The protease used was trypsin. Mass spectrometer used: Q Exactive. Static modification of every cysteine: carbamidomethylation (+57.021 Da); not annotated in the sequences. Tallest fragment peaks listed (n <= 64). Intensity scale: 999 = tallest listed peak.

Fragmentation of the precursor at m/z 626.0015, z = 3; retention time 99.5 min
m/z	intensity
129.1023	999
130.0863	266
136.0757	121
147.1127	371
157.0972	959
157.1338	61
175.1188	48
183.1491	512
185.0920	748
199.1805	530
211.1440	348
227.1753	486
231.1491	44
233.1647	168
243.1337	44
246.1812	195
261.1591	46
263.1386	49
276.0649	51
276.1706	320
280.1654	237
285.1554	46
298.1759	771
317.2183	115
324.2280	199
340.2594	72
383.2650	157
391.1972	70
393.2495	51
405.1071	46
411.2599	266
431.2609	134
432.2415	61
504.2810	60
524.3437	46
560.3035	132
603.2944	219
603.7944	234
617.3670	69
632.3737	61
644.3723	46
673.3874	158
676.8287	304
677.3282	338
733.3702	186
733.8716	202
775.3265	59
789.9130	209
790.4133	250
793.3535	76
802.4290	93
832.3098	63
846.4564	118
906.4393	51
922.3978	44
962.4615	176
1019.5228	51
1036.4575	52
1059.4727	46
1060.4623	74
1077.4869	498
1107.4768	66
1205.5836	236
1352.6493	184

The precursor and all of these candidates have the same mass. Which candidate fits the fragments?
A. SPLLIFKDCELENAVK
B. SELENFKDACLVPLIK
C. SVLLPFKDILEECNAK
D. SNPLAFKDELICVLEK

Option A.

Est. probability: 99%
Assigned peaks: 129.1023 is y(1)-H2O; 157.0972 is a(2); 298.1759 is b(3); 185.0920 is b(2); 199.1805 is internal-LL-CO; 183.1491 is internal-PL-CO; 1077.4869 is y(9); 227.1753 is internal-LL; 147.1127 is y(1); 211.1440 is internal-PL; 677.3282 is y(11)²⁺ iso1; 276.1706 is internal-FK; 676.8287 is y(11)²⁺; 130.0863 is y(1)-NH3; 411.2599 is b(4); 790.4133 is y(13)²⁺ iso1; 280.1654 is b(3)-H2O; 1205.5836 is y(10); 603.7944 is y(10)²⁺ iso1; 603.2944 is y(10)²⁺; 789.9130 is y(13)²⁺; 733.8716 is y(12)²⁺ iso1; 324.2280 is internal-PLL; 246.1812 is y(2); 733.3702 is y(12)²⁺; 1352.6493 is y(11); 962.4615 is y(8); 233.1647 is internal-IF-CO; 673.3874 is y(6); 383.2650 is a(4); 431.2609 is y(4); 560.3035 is y(5); 846.4564 is y(14)²⁺; 317.2183 is y(3); 802.4290 is y(7); 1060.4623 is y(9)-NH3; 340.2594 is internal-LLI; 391.1972 is internal-FKD; 504.2810 is internal-IFKD; 276.0649 is internal-DC; 393.2495 is b(4)-H2O; 261.1591 is internal-IF; 524.3437 is b(5); 1059.4727 is y(9)-H2O; 285.1554 is internal-NAV; 405.1071 is internal-DCE; 243.1337 is internal-EL